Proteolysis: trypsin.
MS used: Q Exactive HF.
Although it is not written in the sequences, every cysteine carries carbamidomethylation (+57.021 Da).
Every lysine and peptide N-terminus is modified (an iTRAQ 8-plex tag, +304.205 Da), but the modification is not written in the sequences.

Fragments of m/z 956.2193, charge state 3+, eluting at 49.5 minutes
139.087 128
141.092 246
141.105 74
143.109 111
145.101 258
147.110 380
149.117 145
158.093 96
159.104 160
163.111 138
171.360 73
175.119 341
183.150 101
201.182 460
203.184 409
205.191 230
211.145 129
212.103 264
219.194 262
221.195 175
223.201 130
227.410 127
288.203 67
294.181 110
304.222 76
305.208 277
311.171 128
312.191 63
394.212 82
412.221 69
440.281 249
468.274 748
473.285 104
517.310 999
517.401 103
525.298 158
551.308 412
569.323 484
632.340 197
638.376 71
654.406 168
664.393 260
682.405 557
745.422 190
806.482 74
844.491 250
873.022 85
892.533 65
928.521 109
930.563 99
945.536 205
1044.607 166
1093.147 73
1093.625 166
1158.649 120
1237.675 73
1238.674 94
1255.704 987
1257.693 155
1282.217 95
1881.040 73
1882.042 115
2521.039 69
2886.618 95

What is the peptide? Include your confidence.
YTLPLTEGKPNVTVLDTQIR
Certainty: 0.99

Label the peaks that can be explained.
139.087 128 none
141.092 246 none
141.105 74 none
143.109 111 none
145.101 258 none
147.110 380 none
149.117 145 none
158.093 96 y1-NH3+
159.104 160 none
163.111 138 none
171.360 73 none
175.119 341 y1+
183.150 101 int. LP-CO
201.182 460 none
203.184 409 none
205.191 230 none
211.145 129 int. LP
212.103 264 int. PN
219.194 262 none
221.195 175 none
223.201 130 none
227.410 127 none
288.203 67 y2+
294.181 110 int. TLP-H2O
304.222 76 none
305.208 277 none
311.171 128 int. PNV
312.191 63 int. TLP
394.212 82 none
412.221 69 int. PNVT
440.281 249 a1+
468.274 748 b1+
473.285 104 none
517.310 999 y4+
517.401 103 none
525.298 158 none
551.308 412 b2-H2O+
569.323 484 b2+
632.340 197 y5+
638.376 71 none
654.406 168 a3+
664.393 260 b3-H2O+
682.405 557 b3+
745.422 190 y6+
806.482 74 b9++
844.491 250 y7+
873.022 85 y13++
892.533 65 none
928.521 109 y8-NH3+
930.563 99 int. PLTEGK
945.536 205 y8+
1044.607 166 y9+
1093.147 73 none
1093.625 166 none
1158.649 120 y10+
1237.675 73 none
1238.674 94 y11-NH3+
1255.704 987 y11+
1257.693 155 none
1282.217 95 none
1881.040 73 none
1882.042 115 none
2521.039 69 none
2886.618 95 none

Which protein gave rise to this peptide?
C2 domain-containing protein (A0A8C2SFQ5), residues 686 to 705; it is shared, with other genes numbering 6.